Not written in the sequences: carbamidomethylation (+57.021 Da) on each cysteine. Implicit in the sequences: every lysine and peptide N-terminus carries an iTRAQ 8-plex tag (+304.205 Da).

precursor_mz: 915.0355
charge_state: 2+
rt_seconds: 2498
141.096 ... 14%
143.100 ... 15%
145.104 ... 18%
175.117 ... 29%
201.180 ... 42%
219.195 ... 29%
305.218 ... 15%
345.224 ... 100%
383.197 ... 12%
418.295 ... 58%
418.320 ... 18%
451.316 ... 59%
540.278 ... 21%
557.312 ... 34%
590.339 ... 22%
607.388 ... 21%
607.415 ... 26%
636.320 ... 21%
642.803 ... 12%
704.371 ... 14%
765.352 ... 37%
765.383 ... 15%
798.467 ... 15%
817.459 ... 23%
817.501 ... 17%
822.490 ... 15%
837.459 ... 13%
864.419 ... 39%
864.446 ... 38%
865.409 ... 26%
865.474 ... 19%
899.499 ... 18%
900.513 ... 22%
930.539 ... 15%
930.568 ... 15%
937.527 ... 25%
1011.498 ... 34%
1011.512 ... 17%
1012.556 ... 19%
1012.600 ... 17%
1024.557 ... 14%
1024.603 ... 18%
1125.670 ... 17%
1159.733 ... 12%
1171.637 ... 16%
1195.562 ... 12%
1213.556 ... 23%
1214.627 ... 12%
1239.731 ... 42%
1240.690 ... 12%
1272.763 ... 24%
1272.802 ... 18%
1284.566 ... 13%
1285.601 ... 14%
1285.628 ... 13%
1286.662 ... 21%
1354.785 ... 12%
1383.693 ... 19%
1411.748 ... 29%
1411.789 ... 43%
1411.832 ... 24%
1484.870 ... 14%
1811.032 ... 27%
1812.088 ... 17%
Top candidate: LGDNLLTGAIPDGIR
Match probability: 0.99
Also possible: n/a
Modified residues: only the fixed ones
Theoretical neutral mass: 1828.0361 Da
Intensity explained: 26%
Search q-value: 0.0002
Order not shown by the fragments: G2-D3, T7-I10, P11-D12, G13-I14
Fragment ions: 175.117 -> y1, 345.224 -> y3, 418.295 -> b1, 540.278 -> y5-NH3, 557.312 -> y5, 590.339 -> b3, 817.459 -> b5, 899.499 -> y9, 930.568 -> b6, 1125.670 -> y11, 1272.763 -> b10, 1411.748 -> y14
Another precursor seems to contribute: SEDEVFSDAVADFSDSQGVK/3 at m/z 914.13, with 451.316 -> y1, 765.352 -> b4, 864.419 -> b5, 937.527 -> y6, 1011.498 -> b6, 1024.557 -> y7, 1213.556 -> b8

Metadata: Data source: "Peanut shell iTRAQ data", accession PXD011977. The sample was sourced from Arachis hypogaea. Experimental condition: run type: fraction series; material: shell; extract: high-pH reversed-phase peptide fraction; itraq channels: mixed treatment conditions. Digestion: trypsin. Instrument used: TripleTOF 5600.